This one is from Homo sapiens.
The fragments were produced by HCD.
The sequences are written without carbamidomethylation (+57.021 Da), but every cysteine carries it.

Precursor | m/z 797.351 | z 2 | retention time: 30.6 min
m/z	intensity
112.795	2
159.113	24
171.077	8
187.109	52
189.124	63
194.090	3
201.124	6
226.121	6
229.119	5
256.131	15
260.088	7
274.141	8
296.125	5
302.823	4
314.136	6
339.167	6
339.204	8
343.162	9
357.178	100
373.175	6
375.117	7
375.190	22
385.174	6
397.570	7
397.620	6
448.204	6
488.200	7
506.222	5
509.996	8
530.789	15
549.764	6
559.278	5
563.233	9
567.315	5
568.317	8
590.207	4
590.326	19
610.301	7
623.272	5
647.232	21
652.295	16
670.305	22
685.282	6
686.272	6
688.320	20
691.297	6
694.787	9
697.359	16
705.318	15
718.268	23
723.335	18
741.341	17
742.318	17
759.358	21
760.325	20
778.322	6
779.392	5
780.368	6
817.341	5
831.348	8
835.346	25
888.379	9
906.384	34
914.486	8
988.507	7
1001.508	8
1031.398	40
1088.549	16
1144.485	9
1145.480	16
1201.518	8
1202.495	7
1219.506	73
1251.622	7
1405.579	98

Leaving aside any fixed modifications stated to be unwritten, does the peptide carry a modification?
No, none.

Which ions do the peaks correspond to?
189.124 (y2 +LG); 448.204 (y5 +SGD); 563.233 (y6 +D); 691.297 (y7 +Q); 778.322 (y8 +S); 835.346 (y9 +G); 906.384 (y10 +A); 1219.506 (y13 +PSE); 187.109 (b2 +SV); 274.141 (b3 +S); 375.190 (b4 +T); 559.278 (b6 +PS); 688.320 (b7 +E); 759.358 (b8 +A); 1405.579 (b15); 343.162 (y4-H2O); 817.341 (y9-H2O); 888.379 (y10-H2O); 1202.495 (y13-NH3); 256.131 (b3-H2O); 357.178 (b4-H2O); 670.305 (b7-H2O); 741.341 (b8-H2O); 159.113 (a2); 201.124 (internal-DL-CO); 229.119 (internal-DL); 260.088 (internal-DSG); 296.125 (internal-PSE-H2O); 314.136 (internal-PSE); 373.175 (internal-STPS); 375.117 (internal-DSGD); 385.174 (internal-PSEA)

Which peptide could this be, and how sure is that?
SVSTPSEAGSQDSGDLG (near certain, 99%)

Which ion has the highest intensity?
The peak at m/z 357.178 is the ion b4-H2O, which here means the first 4 residues (SVST), charge 1+ after loss of water.

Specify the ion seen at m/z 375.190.
m/z 375.190 is assigned as b4, that is, the first 4 residues (SVST), charge 1+.